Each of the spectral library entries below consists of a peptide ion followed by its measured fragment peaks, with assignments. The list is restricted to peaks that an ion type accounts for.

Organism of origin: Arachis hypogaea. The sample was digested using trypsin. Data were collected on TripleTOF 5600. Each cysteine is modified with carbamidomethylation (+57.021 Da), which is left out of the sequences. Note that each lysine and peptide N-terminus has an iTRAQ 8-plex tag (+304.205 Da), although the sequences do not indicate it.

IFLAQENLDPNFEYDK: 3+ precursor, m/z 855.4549
moz:136.077 | intensity:40 | label:imm. Y
moz:305.213 | intensity:75 | label:intact tag
moz:359.171 | intensity:16 | label:int PNF
moz:390.296 | intensity:19 | label:a1
moz:418.291 | intensity:100 | label:b1
moz:451.313 | intensity:53 | label:y1
moz:488.211 | intensity:23 | label:int PNFE
moz:537.363 | intensity:35 | label:a2
moz:565.356 | intensity:69 | label:b2
moz:678.453 | intensity:48 | label:b3
moz:729.410 | intensity:20 | label:y3
moz:749.484 | intensity:38 | label:b4
moz:858.458 | intensity:16 | label:y4
moz:1006.600 | intensity:20 | label:b6
moz:1216.635 | intensity:31 | label:y7
moz:1348.725 | intensity:16 | label:b9
Confidence in the match: very strong, 99%